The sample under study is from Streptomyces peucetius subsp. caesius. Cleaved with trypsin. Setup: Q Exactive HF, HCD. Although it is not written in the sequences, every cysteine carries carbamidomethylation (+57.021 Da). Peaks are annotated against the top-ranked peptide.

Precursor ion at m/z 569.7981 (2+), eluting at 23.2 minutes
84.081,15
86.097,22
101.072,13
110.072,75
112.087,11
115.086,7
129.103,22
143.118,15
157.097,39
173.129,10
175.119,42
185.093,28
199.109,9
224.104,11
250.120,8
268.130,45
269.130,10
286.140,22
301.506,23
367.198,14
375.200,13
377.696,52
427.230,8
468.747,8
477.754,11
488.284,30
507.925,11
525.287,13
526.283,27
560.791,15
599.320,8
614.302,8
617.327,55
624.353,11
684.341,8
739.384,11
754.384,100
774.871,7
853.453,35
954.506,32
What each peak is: y1 +R (175.119) | y3 +AE (375.200) | y4 +L (488.284) | y5 +E (617.327) | y6 +H (754.384) | y6^2+ (377.696) | y7 +V (853.453) | y7^2+ (427.230) | y8 +T (954.506) | y8^2+ (477.754) | y9^2+ +P (526.283) | b2 +SP (185.093) | b3 +T (286.140) | y5-18 (599.320) | y8-18^2+ (468.747) | b3-18 (268.130) | b4-18 (367.198) | a2 (157.097) | parent-18^2+ (560.791) | PT internal (199.109) | Imm-L/I (86.097) | Imm-H (110.072) | Imm-R-17 (112.087)
Best match: SPTVHELAER
Match probability: 99%
Close rivals: -
Calculated monoisotopic mass: 1137.5778 Da
Matched intensity: 78%
Backbone bonds with an ion: 8 of 9
Taxon: Streptomyces peucetius
Measured neutral mass: 1137.582 Da